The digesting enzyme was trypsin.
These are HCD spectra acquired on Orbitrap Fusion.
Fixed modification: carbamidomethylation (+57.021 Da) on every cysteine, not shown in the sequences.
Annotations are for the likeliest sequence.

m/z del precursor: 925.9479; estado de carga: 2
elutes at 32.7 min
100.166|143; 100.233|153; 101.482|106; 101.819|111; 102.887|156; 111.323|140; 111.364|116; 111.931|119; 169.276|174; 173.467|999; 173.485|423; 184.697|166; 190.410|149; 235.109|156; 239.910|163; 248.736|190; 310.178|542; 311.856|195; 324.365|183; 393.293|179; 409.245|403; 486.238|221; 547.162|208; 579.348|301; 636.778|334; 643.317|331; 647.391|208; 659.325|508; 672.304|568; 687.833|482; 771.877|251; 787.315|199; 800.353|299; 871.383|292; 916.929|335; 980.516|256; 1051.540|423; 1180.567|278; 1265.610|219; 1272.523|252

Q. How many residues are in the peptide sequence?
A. Peptide length = 17 residues.

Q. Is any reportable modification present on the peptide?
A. No modifications to list.

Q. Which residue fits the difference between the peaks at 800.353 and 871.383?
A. The distance between the peaks is 71.030, which fits the residue mass of alanine (A), 71.037.

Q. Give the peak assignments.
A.
235.109: b2
310.178: y2
409.245: y3
579.348: y5
636.778: b12²⁺
659.325: y12²⁺
672.304: b13²⁺
687.833: y13²⁺
800.353: b7
871.383: b8
916.929: prec-H2O²⁺
980.516: y9
1051.540: y10
1180.567: y11

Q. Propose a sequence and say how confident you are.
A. SFIEGHEASQADAVVYK
Certainty: 99%

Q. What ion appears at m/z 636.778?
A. The ion observed at m/z 636.778 is b12²⁺. It represents the first 12 residues (SFIEGHEASQAD), charge 2+.